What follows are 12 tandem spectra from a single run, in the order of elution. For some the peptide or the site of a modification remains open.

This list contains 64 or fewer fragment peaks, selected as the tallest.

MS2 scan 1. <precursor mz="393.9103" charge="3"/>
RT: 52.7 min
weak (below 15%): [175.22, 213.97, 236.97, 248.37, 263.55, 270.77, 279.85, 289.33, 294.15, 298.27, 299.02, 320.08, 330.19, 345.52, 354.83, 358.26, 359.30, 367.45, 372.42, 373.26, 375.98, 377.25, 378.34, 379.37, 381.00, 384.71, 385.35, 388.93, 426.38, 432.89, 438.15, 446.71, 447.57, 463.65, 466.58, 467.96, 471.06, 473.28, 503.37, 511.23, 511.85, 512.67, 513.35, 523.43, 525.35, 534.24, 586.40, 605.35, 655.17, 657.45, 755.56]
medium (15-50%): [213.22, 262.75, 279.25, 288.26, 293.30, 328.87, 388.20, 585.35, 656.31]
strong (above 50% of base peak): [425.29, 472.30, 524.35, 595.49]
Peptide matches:
1. (+229.16)-QNLAVHIR - 99%
PTMs: a TMT 6/10/11-plex tag on the N-terminus; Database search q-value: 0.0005; Species: Paratrimastix pyriformis
Peak labels: 175.22 = y1, 213.22 = y3²⁺, 262.75 = y4²⁺, 288.26 = y2, 293.30 = b3²⁺, 298.27 = y5²⁺, 328.87 = b4²⁺, 354.83 = y6²⁺, 358.26 = b1, 359.30 = b1 13C, 388.20 = prec-H2O³⁺, 425.29 = y3, 426.38 = y3 13C, 446.71 = b6²⁺, 472.30 = b2, 473.28 = b2 13C, 503.37 = b7²⁺, 524.35 = y4, 525.35 = y4 13C, 585.35 = b3, 586.40 = b3 13C, 595.49 = y5, 656.31 = b4, 657.45 = b4 13C, 755.56 = b5

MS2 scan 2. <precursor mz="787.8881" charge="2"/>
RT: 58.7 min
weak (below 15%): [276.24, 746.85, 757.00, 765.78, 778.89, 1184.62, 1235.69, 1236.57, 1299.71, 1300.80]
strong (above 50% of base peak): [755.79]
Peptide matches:
1. (+229.16)-SGGTTM(+15.99)YAGIDTR - 60%
Peak labels: 276.24 = y2, 778.89 = prec-H2O²⁺, 1299.71 = b11, 1300.80 = b11 13C

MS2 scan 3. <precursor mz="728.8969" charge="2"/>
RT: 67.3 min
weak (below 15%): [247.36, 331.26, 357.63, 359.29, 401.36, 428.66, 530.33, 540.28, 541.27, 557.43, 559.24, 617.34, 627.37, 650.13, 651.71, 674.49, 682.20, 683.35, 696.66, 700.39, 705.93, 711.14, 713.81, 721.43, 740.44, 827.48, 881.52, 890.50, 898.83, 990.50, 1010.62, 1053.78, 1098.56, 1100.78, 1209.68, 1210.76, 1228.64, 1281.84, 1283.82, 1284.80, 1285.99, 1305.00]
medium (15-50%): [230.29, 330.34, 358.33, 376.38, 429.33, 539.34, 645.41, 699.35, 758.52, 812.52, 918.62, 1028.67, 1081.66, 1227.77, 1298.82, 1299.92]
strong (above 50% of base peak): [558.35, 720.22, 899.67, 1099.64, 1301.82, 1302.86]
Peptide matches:
1. (+229.16)-QAESLC(+57.02)YK(+229.16) - 99%
PTMs: a TMT 6/10/11-plex tag on the N-terminus, carbamidomethylation on C6 and a TMT 6/10/11-plex tag on K8; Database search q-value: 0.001; Species: Paratrimastix pyriformis
Peak labels: 330.34 = a1, 358.33 = b1, 376.38 = y1, 401.36 = a2, 429.33 = b2, 530.33 = a3, 539.34 = y2, 558.35 = b3, 559.24 = b3 13C, 617.34 = a4, 627.37 = b4-H2O, 645.41 = b4, 699.35 = y3, 700.39 = y3 13C, 720.22 = prec-H2O²⁺, 740.44 = b5-H2O, 758.52 = b5, 812.52 = y4, 881.52 = y5-H2O, 890.50 = a6, 899.67 = y5, 918.62 = b6, 1010.62 = y6-H2O, 1028.67 = y6, 1081.66 = b7 or y7-H2O, 1099.64 = y7, 1100.78 = y7 13C

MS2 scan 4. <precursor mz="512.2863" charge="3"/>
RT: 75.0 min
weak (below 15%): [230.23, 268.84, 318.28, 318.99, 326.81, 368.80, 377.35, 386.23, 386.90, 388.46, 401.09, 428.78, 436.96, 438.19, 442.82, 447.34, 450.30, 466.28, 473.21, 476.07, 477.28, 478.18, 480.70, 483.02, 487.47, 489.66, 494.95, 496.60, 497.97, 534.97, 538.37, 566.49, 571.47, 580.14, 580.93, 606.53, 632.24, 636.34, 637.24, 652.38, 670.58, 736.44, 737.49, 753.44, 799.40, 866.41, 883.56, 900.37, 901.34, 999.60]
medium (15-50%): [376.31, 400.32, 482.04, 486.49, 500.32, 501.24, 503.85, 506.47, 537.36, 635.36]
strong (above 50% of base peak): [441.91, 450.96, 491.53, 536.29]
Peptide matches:
1. (+229.16)-AHVDFTVC(+57.02)K(+229.16) - 99%
PTMs: a TMT 6/10/11-plex tag on the N-terminus, carbamidomethylation on C8 and a TMT 6/10/11-plex tag on K9; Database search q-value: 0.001
Peak labels: 268.84 = y2²⁺, 326.81 = b4²⁺, 368.80 = y4²⁺, 376.31 = y1, 377.35 = y1 13C, 400.32 = b5²⁺, 438.19 = b2, 441.91 = b6-H2O²⁺ or y5²⁺, 450.96 = b6²⁺, 506.47 = prec-H2O³⁺, 536.29 = y2, 580.14 = b8²⁺, 635.36 = y3, 636.34 = y3 13C, 652.38 = b4, 736.44 = y4, 737.49 = y4 13C, 799.40 = b5, 866.41 = y5-NH3, 883.56 = y5, 900.37 = b6, 901.34 = b6 13C, 999.60 = b7

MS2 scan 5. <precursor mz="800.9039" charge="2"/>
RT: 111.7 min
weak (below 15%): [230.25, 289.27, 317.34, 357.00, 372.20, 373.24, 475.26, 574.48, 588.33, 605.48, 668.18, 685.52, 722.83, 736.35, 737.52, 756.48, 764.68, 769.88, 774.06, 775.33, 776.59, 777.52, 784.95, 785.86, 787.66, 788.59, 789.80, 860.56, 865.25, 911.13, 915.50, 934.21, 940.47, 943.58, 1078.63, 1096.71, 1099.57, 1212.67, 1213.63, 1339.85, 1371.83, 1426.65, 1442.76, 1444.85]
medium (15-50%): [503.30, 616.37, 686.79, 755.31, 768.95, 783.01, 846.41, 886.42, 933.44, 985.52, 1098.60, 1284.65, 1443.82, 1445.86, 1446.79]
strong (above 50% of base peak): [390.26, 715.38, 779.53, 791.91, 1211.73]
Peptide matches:
1. (+229.16)-SWLVMSYDQSR - 99%
PTMs: a TMT 6/10/11-plex tag on the N-terminus; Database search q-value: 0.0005; Species: Paratrimastix pyriformis
Peak labels: 289.27 = a1, 317.34 = b1, 372.20 = y3-H2O, 390.26 = y3, 475.26 = a2, 503.30 = b2, 588.33 = a3, 616.37 = b3, 715.38 = b4, 755.31 = y6, 756.48 = y6 13C, 791.91 = prec-H2O²⁺, 846.41 = b5, 886.42 = y7, 915.50 = b6-H2O, 933.44 = b6, 985.52 = y8, 1078.63 = b7-H2O, 1096.71 = b7, 1098.60 = y9, 1099.57 = y9 13C, 1211.73 = b8, 1212.67 = b8 13C, 1284.65 = y10, 1339.85 = b9, 1426.65 = b10

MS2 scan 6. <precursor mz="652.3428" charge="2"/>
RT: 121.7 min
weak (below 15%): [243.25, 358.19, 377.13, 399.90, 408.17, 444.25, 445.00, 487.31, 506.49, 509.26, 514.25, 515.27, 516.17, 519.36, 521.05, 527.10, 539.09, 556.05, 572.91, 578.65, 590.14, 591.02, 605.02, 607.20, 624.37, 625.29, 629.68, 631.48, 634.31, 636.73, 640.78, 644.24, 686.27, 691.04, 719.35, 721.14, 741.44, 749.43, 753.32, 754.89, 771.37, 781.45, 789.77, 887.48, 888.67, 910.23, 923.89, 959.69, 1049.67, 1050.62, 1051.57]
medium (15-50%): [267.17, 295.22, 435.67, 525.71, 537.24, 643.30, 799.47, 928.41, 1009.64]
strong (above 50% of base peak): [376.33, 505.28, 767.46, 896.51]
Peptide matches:
1. FFLEDFEK(+229.16) - 99%
PTMs: a TMT 6/10/11-plex tag on K8; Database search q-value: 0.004; Species: Paratrimastix pyriformis
Peak labels: 267.17 = a2, 295.22 = b2, 376.33 = y1, 377.13 = y1 13C, 408.17 = b3, 487.31 = y2-H2O, 505.28 = y2, 519.36 = b4-H2O, 537.24 = b4, 624.37 = a5, 634.31 = b5-H2O, 643.30 = prec-H2O²⁺, 749.43 = y4-H2O, 767.46 = y4, 771.37 = a6, 781.45 = b6-H2O, 799.47 = b6, 896.51 = y5, 928.41 = b7, 1009.64 = y6

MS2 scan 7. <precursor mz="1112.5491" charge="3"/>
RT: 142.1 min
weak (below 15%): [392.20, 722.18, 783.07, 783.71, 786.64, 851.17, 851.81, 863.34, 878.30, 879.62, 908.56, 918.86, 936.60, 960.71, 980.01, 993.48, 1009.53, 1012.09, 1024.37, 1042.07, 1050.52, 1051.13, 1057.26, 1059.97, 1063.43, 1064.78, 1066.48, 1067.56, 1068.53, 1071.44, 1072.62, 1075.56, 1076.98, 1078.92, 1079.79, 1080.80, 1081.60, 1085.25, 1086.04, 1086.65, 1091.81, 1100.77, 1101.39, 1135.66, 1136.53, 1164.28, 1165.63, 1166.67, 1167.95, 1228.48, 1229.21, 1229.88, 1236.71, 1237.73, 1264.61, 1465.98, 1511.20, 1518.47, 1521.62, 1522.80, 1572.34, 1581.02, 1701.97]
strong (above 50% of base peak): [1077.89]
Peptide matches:
1. (+229.16)-ANRPDQ(+0.98)SLSMLEELGNNAVGMSQFAQAAR - 55%
2. (+229.16)-AN(+0.98)RPDQSLSMLEELGNNAVGMSQFAQAAR - 15%
3. (+229.16)-ANRPDQSLSMLEELGN(+0.98)NAVGMSQFAQAAR - 10%
4. (+229.16)-ANRPDQSLSMLEELGNN(+0.98)AVGMSQFAQAAR - 5%
Same sequence; the site is what is uncertain.
Species: Paratrimastix pyriformis
Peak labels (best match): 392.20 = b5²⁺, 878.30 = y8, 936.60 = b15²⁺, 993.48 = b16²⁺, 1009.53 = y9, 1050.52 = b17²⁺, 1066.48 = y10, 1077.89 = b18-NH3²⁺, 1086.04 = b18²⁺, 1135.66 = b19²⁺, 1164.28 = b20²⁺, 1165.63 = y11, 1229.88 = b21²⁺, 1236.71 = y12, 1237.73 = y12 13C, 1521.62 = y15, 1572.34 = b28-H2O²⁺

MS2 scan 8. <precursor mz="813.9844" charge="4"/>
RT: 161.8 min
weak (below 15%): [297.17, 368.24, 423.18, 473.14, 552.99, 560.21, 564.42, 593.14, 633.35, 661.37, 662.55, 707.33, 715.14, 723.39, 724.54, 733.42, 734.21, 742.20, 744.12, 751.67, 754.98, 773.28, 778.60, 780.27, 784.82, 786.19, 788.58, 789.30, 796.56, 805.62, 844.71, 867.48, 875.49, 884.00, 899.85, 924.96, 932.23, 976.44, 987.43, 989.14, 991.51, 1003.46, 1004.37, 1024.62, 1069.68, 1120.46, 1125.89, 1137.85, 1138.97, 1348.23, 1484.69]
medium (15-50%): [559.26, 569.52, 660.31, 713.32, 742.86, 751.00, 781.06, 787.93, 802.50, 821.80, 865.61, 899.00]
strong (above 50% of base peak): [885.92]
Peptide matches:
1. (+229.16)-K(+229.16)LNPLLPPLDPIPAQAITELTPW(+3.99)PR - 35%
Peak labels: 559.26 = y4, 560.21 = y4 13C, 569.52 = b6²⁺, 660.31 = y5, 661.37 = y5 13C, 723.39 = b9²⁺, 742.86 = y13²⁺, 773.28 = y6, 780.27 = b10²⁺, 796.56 = b3-H2O, 885.92 = b12²⁺, 1003.46 = y8, 1024.62 = b5, 1125.89 = b17²⁺, 1137.85 = b6, 1138.97 = b6 13C

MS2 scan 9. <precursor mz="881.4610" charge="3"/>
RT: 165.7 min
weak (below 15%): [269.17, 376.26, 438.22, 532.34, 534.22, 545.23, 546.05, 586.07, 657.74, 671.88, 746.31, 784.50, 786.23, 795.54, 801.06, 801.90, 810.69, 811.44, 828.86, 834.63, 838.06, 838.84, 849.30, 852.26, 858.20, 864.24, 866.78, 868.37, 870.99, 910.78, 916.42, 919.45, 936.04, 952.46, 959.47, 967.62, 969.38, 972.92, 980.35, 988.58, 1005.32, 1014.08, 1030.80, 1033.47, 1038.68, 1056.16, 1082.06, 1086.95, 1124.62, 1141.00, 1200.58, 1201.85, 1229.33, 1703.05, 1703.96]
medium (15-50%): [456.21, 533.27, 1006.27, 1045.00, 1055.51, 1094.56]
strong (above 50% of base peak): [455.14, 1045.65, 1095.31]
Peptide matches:
1. (+229.16)-GAFQLAGNPDILYIEQEVPGNPA - 90%
PTMs: a TMT 6/10/11-plex tag on the N-terminus; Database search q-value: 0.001; Species: Paratrimastix pyriformis
Peak labels: 438.22 = y5-NH3, 455.14 = y5, 456.21 = y5 13C, 657.74 = b11²⁺, 746.31 = b5, 795.54 = b13²⁺, 811.44 = y8, 852.26 = b14²⁺, 916.42 = b15²⁺, 988.58 = b8, 1045.00 = b17²⁺, 1094.56 = b18²⁺, 1200.58 = b10, 1703.05 = b14, 1703.96 = b14 13C

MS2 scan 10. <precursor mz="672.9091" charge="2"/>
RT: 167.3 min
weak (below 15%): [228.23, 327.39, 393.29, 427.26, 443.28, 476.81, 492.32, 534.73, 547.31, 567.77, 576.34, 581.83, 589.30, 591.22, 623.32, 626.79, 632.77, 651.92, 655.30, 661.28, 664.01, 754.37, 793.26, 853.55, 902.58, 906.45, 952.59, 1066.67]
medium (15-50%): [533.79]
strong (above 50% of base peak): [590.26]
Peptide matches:
1. (+229.16)-NVPTLVVNIF - 99%
PTMs: a TMT 6/10/11-plex tag on the N-terminus; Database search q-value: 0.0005; Species: Paratrimastix pyriformis
Peak labels: 393.29 = y3, 443.28 = b2, 492.32 = y4, 664.01 = prec-H2O²⁺, 754.37 = b5, 853.55 = b6, 952.59 = b7, 1066.67 = b8

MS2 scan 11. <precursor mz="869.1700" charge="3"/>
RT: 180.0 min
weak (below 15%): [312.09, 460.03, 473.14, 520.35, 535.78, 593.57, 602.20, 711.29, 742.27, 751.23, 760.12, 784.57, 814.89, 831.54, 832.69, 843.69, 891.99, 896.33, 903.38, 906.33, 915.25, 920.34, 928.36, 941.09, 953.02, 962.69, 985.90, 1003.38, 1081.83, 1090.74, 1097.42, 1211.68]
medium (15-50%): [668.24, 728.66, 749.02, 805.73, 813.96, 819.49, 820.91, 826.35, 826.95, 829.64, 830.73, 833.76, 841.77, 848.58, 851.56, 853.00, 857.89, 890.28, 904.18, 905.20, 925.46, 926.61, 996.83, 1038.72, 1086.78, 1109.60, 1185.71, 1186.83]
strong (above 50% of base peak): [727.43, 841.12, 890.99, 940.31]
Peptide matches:
1. (+229.16)-IQNAAPDVFPDVLAVVPTLIQR - 90%
PTMs: a TMT 6/10/11-plex tag on the N-terminus; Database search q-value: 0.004; Species: Paratrimastix pyriformis
Peak labels: 711.29 = y13²⁺, 727.43 = y6 or b5, 749.02 = b12²⁺, 784.57 = y14²⁺, 805.73 = b13²⁺, 826.35 = y7, 841.12 = b14²⁺, 890.99 = b15²⁺, 925.46 = y8, 926.61 = y8 13C, 940.31 = y17²⁺ or b16²⁺, 996.83 = y9, 1038.72 = b8, 1086.78 = b19-H2O²⁺, 1109.60 = y10, 1185.71 = b9

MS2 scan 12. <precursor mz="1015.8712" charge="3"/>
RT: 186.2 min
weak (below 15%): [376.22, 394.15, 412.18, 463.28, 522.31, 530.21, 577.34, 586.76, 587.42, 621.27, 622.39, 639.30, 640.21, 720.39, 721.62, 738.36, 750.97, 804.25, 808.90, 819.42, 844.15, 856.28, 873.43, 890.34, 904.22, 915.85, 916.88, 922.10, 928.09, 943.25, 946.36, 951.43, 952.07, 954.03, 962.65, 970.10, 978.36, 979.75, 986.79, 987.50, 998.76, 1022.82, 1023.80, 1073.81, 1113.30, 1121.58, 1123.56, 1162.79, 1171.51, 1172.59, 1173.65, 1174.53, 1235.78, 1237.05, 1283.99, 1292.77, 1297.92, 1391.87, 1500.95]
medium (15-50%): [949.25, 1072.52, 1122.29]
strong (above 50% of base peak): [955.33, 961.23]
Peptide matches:
1. (+229.16)-DVTGTENLISQLDANTAAVVVQNPTVF - 90%
PTMs: a TMT 6/10/11-plex tag on the N-terminus; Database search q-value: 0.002
Peak labels: 750.97 = b12²⁺, 844.15 = b14²⁺, 951.43 = b16²⁺, 1022.82 = b18²⁺, 1072.52 = b19²⁺, 1121.58 = b20²⁺, 1171.51 = b21²⁺

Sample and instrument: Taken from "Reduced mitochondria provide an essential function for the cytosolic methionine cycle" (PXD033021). The sample was taken from Paratrimastix pyriformis. Digestion: trypsin. The instrument in this experiment was Orbitrap Fusion; ions were fragmented by CID. Fragment masses are of low resolution, good to about 0.5 m/z.